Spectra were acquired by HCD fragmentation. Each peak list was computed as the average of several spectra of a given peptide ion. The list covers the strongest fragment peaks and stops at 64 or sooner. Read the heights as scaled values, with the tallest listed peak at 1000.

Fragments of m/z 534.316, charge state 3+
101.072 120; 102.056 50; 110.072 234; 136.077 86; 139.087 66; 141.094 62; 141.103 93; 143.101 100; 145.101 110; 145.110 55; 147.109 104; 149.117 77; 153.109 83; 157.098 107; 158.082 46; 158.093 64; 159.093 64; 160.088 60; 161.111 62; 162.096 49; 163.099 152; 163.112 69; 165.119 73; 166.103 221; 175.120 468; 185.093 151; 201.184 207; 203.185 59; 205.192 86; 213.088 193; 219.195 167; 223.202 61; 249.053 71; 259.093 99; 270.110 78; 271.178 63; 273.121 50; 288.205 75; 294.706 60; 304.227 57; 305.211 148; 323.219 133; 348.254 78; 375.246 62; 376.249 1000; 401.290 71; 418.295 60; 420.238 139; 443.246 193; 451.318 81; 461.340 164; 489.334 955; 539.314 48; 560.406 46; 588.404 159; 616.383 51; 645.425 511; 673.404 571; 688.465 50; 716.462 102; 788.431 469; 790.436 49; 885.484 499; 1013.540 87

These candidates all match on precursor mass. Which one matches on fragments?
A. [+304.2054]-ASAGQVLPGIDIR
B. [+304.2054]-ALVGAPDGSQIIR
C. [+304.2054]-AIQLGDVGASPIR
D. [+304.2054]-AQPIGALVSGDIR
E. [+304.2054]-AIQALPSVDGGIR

[+304.2054]-ALVGAPDGSQIIR, listed as B. The b and y ions that match come to 3 for A, 14 for B, 4 for C, 3 for D and 4 for E.

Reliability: high
Labelled peaks:
mz,ion
175.120,y1
288.205,y2
401.290,y3
616.383,y5
673.404,y6
788.431,y7
885.484,y8
443.246,y8^2+
1013.540,y10
376.249,b1
489.334,b2
588.404,b3
645.425,b4
716.462,b5
158.093,y1-17
271.178,y2-17
348.254,a1
461.340,a2
560.406,a3
688.465,a5
157.098,VG internal
185.093,PD-28 internal
213.088,PD internal
270.110,PDG internal
273.121,GSQ internal
101.072,immonium Q
305.211,intact tag